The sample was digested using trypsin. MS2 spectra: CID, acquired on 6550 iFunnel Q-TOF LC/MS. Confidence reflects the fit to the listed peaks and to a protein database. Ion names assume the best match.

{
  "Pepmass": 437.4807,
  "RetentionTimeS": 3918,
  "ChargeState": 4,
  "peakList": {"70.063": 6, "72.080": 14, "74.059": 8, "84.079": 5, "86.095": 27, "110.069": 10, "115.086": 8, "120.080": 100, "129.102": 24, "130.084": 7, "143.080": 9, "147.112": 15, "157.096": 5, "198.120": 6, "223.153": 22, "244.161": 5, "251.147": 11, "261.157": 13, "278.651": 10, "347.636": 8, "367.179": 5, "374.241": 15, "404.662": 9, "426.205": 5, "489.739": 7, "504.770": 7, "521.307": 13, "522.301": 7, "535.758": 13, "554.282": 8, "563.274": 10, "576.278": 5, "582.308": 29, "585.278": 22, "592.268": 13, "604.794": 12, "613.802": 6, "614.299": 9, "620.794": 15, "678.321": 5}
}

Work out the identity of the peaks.
147.112 -> y1 +K, 74.059 -> y1++, 261.157 -> y2 +N, 374.241 -> y3 +L, 521.307 -> y4 +F, 582.308 -> y10++, 251.147 -> b2 +HI, 489.739 -> b9++, 563.274 -> b10++ +F, 613.802 -> b11++ +T, 129.102 -> y1-H2O, 130.084 -> y1-NH3, 554.282 -> b10-H2O++, 604.794 -> b11-H2O++, 678.321 -> b12-H2O++, 223.153 -> a2, 157.096 -> internal-GV, 72.080 -> imm(V), 84.079 -> imm(K-NH3), 86.095 -> imm(L/I), 110.069 -> imm(H), 120.080 -> imm(F), 614.299 -> b11++ isotope

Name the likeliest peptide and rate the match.
HIEGFGVHTFTFLNK (near certain, 99%)

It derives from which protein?
Catalase (A0A6G8IRL7), residues 201 to 215.

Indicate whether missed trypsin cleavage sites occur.
Count: 0.